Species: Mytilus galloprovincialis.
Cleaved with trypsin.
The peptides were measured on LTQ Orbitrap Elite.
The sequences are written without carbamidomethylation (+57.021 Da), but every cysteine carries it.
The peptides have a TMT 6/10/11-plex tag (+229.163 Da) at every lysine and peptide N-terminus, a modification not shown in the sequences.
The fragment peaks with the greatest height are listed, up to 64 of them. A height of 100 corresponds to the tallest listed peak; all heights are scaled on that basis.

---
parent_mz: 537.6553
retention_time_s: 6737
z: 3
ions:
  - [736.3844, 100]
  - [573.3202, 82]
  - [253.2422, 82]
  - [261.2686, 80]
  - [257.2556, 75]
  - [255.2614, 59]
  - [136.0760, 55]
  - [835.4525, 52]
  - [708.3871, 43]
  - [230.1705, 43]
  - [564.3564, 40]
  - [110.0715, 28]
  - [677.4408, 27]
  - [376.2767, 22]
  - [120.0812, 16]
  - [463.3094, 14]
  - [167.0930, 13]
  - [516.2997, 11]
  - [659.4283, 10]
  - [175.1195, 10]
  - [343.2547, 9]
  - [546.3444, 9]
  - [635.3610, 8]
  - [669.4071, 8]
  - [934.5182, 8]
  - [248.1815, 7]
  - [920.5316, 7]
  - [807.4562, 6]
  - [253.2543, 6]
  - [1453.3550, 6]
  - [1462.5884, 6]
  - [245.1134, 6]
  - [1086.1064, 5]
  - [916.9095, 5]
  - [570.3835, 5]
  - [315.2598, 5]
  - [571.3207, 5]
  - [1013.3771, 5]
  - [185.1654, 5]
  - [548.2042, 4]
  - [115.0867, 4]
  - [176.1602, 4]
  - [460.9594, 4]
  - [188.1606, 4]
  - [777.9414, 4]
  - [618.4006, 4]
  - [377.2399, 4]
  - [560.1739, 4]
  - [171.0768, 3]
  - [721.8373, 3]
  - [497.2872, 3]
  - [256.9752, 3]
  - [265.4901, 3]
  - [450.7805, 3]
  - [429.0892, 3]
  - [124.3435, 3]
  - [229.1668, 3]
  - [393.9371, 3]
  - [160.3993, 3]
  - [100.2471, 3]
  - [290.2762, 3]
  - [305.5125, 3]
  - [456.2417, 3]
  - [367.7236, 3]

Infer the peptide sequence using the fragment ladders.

Precursor m/z = 537.6553, charge = 3+, neutral mass = 1609.944 Da.

With water plus a proton (19.018) as the starting point, the y ladder from the C-terminus reads:
y1 376.2767: +357.2589 = K(+229.16)
y2 463.3094: +87.0327 = S
y3 564.3564: +101.0470 = T
y4 677.4408: +113.0844 = L/I
The last y ion falls 933.51 short of MH+, which corresponds to unidentified residues

We read the b series from the N-terminus, starting from a proton (1.007):
b(n) 516.2997: +515.2924 = unidentified residues
b(n) 573.3202: +57.0205 = G
b(n) 736.3844: +163.0642 = Y
b(n) 835.4525: +99.0681 = V
b(n) 934.5182: +99.0657 = V

These steps get as far as (515.2924 Da)GYVVLTSK, leaving the gaps open. Mass does not tell L from I, so L stands for either.

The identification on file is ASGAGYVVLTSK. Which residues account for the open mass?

- [+229.1629]-ASGA: calculated 515.291, observed 515.2924
Total: 1609.945 Da calculated, 1609.944 Da from the precursor.

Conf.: 99%
Fragment matches:
- b6, 736.3844
- b5, 573.3202
- Y immonium, 136.0760
- b7, 835.4525
- a6, 708.3871
- whole tag, 230.1705
- y3, 564.3564
- y4, 677.4408
- y1, 376.2767
- y2, 463.3094
- b4, 516.2997
- y4-H2O, 659.4283
- y3-H2O, 546.3444
- b8, 934.5182
- a7, 807.4562